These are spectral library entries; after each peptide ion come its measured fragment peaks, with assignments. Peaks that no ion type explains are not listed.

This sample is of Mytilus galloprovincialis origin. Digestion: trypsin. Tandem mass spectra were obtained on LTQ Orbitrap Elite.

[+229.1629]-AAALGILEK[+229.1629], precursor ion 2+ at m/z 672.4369
230.170	100	whole tag
273.212	9	a1
301.207	14	b1
372.244	17	b2
376.275	30	y1
415.286	4	a3
443.281	21	b3
505.318	11	y2
528.370	4	a4
556.363	13	b4
613.386	29	b5
618.401	14	y3
698.476	6	a6
726.470	18	b6
731.483	4	y4
788.506	22	y5
839.554	7	b7
901.586	8	y6
968.597	9	b8
972.628	6	y7
1043.663	9	y8
1343.864	11	precursor
ID confidence: secure, 99%